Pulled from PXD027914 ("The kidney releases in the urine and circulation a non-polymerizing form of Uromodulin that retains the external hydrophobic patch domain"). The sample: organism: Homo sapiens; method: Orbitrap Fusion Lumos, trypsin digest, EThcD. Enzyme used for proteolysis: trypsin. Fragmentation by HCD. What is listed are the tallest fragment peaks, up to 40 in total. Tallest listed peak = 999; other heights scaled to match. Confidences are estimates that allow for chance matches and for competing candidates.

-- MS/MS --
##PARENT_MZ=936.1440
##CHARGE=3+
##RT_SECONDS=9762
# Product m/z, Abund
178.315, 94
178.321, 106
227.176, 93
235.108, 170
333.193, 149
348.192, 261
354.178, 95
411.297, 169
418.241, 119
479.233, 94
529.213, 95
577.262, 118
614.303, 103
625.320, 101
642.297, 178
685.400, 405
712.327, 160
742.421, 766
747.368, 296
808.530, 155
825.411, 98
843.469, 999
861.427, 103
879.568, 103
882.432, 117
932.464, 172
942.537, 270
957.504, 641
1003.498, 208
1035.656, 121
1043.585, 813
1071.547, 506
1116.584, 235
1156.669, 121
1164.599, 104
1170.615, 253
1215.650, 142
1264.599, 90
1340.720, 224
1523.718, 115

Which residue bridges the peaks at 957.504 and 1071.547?
The two peaks differ by 114.043; this matches asparagine (N), residue mass 114.043.

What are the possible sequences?
- YALMYPQQTEQLGLVNPIGLEDWK [99%]

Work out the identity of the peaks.
y8 = 957.504 | y9 = 1071.547 | y6 = 747.368 | b3 = 348.192 | y10 = 1170.615 | y12 = 1340.720 | b5 = 642.297 | b2 = 235.108 | int. PQQTEQ = 712.327 | y2 = 333.193 | y4 = 577.262 | b13 = 1523.718 | y20(2+) = 1164.599 | a5 = 614.303 | int. PIGLED = 625.320 | int. PQQ = 354.178 | b4 = 479.233
Looks chimeric with: GELNELVLAAAC[Carbamidomethyl]IAGVDR (2+, m/z 935.99): y8 = 861.427 | y9 = 932.464 | y10 = 1003.498 | y11 = 1116.584 | y12 = 1215.650